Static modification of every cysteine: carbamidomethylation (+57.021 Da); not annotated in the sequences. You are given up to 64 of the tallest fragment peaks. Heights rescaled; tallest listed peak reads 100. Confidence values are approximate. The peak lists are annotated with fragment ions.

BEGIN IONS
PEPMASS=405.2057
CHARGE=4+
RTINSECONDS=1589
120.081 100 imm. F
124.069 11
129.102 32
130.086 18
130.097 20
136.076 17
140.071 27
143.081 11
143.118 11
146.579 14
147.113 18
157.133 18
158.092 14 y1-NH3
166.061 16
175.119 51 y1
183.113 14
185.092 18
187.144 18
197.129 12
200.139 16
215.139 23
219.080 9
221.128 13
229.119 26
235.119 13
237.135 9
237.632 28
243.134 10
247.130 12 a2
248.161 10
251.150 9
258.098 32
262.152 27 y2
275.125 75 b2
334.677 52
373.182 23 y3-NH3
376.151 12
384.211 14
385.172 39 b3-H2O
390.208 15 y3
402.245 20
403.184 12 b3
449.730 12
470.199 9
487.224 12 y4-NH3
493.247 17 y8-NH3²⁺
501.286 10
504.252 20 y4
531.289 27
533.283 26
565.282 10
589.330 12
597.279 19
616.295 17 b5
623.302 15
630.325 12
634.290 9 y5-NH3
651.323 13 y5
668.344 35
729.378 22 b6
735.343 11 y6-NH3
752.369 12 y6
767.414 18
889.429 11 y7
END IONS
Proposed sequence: HHQVNIHTFNQSR
How sure: firm
PTMs: none; Elemental formula: C69H104N26O20; Calculated mass: 1616.7920 Da; Precursor error: +1.0 ppm; Intensity explained: 40%; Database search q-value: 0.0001; Order not fixed by the main ion series: V4-N5
Further peaks fit a co-eluting peptide: ETSMVHELNR [z=3] - y3 402.245, y4 531.289, y5 668.344, y6 767.414

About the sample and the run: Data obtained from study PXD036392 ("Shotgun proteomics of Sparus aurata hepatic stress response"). organism=Sparus aurata. Experimental condition: material: liver; trial: overcrowding; time: 54 days. Proteolysis: trypsin. These spectra were measured on Q Exactive.